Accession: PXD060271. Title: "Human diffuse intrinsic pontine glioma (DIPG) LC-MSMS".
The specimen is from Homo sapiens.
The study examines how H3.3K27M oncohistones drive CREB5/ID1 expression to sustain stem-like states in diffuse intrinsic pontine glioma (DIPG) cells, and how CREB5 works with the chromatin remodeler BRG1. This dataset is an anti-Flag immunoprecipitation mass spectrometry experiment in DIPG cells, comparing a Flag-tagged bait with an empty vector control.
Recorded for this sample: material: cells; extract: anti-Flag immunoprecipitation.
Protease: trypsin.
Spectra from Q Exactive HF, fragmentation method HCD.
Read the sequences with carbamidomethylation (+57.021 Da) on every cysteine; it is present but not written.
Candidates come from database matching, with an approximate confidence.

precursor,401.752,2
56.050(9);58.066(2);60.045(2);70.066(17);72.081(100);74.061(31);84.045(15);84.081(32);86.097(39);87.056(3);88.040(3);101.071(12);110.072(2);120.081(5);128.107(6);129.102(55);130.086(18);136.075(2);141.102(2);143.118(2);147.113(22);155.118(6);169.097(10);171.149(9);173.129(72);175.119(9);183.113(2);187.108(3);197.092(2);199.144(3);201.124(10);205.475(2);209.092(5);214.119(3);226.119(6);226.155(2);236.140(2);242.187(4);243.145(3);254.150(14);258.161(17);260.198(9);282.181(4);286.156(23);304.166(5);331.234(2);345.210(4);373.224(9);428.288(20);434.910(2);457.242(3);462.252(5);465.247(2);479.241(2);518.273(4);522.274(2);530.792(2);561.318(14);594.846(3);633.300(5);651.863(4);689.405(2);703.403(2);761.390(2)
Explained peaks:
147.113 → y1
260.198 → y2
462.252 → y4
561.318 → y5
242.187 → b2
129.102 → y1-H2O
130.086 → y1-NH3
60.045 → imm S
72.081 → imm V
84.081 → imm K-NH3
86.097 → imm L/I
88.040 → imm D
Proposed sequence: KLVDSLK
Chance of being right: 85%
Share of listed intensity explained: 44% | Bond coverage: 4 of 6 | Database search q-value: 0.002 | Protein match: E3 ubiquitin-protein ligase TRIM31 (TRIM31, Q9BZY9) | Location: 230-236 | Protein's organism: Homo sapiens